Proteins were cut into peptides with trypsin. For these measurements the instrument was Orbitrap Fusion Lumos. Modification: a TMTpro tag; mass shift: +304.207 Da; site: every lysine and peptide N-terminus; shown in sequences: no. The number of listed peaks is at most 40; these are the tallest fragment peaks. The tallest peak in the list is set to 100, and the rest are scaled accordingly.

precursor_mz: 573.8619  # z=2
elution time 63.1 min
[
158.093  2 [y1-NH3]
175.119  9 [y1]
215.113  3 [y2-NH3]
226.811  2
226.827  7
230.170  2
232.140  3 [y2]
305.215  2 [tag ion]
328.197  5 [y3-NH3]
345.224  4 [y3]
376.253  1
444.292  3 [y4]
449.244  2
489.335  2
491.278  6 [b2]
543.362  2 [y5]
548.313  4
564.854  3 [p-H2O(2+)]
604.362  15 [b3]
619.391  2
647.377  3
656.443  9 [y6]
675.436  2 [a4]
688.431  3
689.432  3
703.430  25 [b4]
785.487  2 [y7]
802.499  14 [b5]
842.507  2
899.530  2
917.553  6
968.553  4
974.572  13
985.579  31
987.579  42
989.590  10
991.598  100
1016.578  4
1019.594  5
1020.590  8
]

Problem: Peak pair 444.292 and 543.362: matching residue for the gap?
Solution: Peak-to-peak difference 99.070; matches valine (V), residue mass 99.068.

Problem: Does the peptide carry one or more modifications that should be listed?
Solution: No reportable modification.

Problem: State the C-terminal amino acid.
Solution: R, that is, arginine.

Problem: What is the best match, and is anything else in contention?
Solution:
#1 GELVVLGR (0.99)

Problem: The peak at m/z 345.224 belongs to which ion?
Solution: Peak at m/z 345.224, assigned y3: the last 3 residues (LGR), charge 1+.

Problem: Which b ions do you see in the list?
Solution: b2, b3, b4 and b5.

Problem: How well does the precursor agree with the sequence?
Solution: The calculated m/z is 573.8619, so the error is 0.0 ppm.